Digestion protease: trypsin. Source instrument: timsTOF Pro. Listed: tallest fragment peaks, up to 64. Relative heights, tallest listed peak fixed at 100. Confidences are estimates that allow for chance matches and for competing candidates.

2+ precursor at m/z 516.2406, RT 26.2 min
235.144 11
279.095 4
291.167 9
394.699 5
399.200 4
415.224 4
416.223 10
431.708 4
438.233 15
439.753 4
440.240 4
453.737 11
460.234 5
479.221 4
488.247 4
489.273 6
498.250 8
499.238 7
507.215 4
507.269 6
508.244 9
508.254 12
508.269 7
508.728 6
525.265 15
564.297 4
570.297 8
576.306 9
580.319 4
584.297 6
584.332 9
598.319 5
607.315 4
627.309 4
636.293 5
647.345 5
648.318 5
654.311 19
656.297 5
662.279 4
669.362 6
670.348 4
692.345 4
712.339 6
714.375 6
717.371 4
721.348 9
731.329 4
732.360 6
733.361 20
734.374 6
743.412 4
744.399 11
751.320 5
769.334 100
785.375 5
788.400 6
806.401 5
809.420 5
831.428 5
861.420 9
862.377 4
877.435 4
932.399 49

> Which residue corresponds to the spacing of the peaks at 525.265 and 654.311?
Peak-to-peak difference 129.046; matches glutamate (E), residue mass 129.043.

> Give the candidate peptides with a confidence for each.
VYDESFSGK (99%)

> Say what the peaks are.
y7 769.334
y8 932.399
y6 654.311
y4 438.233
y5 525.265
a2 235.144
y3 291.167
y5-17 508.244
y7-18 751.320
y6-18 636.293
int YD 279.095
b4 507.215

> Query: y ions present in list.
y3, y4, y5, y6, y7 and y8.

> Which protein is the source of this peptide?
Alkaline phosphatase (FSA04_22605, A0A5C6KPN1), residues 389 to 397; the same sequence is also encoded elsewhere (other genes: 3).

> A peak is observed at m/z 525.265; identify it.
m/z 525.265 is identified as y5, representing the last 5 residues (SFSGK), charge 1+.

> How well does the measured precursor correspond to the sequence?
The m/z should be 516.2376 in theory, so the error is +5.7 ppm.